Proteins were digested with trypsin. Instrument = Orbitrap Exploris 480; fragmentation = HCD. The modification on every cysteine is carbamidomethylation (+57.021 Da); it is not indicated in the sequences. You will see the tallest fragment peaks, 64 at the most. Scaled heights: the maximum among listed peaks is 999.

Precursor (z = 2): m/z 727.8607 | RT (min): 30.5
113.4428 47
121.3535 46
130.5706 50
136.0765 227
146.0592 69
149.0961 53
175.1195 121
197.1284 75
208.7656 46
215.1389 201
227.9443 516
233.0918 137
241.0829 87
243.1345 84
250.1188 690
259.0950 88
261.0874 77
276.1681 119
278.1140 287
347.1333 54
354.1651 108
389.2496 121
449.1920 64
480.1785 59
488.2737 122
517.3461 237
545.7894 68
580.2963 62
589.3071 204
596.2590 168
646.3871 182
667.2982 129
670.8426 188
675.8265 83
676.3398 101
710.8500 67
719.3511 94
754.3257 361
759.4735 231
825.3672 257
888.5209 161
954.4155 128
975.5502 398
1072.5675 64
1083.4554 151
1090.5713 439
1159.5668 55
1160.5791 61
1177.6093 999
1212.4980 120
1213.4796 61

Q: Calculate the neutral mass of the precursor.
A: 1453.707 Da, calculated as (m/z − 1.00728) × 2.

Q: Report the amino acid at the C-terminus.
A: Arginine, written R.

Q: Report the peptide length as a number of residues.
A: It contains 12 residues.

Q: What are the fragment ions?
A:
- Y immonium, 136.0765
- y1, 175.1195
- int(IT-H2O), 197.1284
- int(IT), 215.1389
- a2, 250.1188
- b2-NH3, 261.0874
- y2, 276.1681
- b2, 278.1140
- b3-H2O, 347.1333
- y3, 389.2496
- b4, 480.1785
- y8²⁺, 488.2737
- y4, 517.3461
- y9²⁺, 545.7894
- y10-H2O²⁺, 580.2963
- y10²⁺, 589.3071
- y5, 646.3871
- y11²⁺, 670.8426
- p-NH3²⁺, 719.3511
- y6, 759.4735
- y7, 888.5209
- y8, 975.5502
- y9-H2O, 1072.5675
- y9, 1090.5713
- y10-NH3, 1160.5791
- y10, 1177.6093

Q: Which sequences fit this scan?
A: NYSDSELEKITR
Match probability: 99%
Probable co-eluting peptide: ELEEEASAFNCR, 2+, precursor 727.82. Ions: b2 243.1345, y3 449.1920, y4 596.2590, y5 667.2982, y7 825.3672, y8 954.4155, y9 1083.4554, y10 1212.4980